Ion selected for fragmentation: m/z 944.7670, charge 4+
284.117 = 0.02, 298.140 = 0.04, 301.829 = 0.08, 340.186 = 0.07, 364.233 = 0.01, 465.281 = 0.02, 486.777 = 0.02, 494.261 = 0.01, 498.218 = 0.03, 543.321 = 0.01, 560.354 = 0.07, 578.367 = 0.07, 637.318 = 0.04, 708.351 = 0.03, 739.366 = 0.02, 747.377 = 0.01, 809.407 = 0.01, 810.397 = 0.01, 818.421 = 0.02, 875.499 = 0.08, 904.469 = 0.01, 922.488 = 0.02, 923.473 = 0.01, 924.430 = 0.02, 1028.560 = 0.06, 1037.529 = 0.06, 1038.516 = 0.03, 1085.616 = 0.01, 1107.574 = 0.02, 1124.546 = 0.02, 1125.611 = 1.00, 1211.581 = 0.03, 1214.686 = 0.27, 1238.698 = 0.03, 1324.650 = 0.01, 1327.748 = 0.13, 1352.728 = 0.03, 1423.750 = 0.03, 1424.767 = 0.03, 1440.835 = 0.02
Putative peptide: LIHTIPAEPIEILSSPADVDQLANLPPLADVDTIGK
Match probability: 0.90
Modifications: none
Monoisotopic mass: 3775.0295 Da
Protein: Uncharacterized protein (SMACR_05363, A0A8S8ZRE6)
Protein positions: 691-726
Protein's organism: Sordaria macrospora
Neutral mass: 3775.039 Da
Identified fragments: 298.140 = PAE internal; 340.186 = EPI internal; 364.233 = b3; 465.281 = b4; 486.777 = b9 2+; 494.261 = PPLAD internal; 498.218 = PADVD internal; 543.321 = b10 2+; 560.354 = b5-H2O; 578.367 = b5; 637.318 = PAEPIE internal; 747.377 = y7; 818.421 = y8; 875.499 = b8; 1028.560 = y10; 1085.616 = b10; 1125.611 = y11; 1214.686 = b11; 1238.698 = y12; 1327.748 = b12; 1352.728 = y13; 1440.835 = b13

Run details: The sample is from Sordaria macrospora. Conditions of this sample: strain: R19027 (wild type); genotype: wild type; genome: PRJNA391581; material: mycelium; time: 7 days; medium: BMM liquid medium; method: trypsin digestion, pH 8. Digestion of the proteins employed trypsin.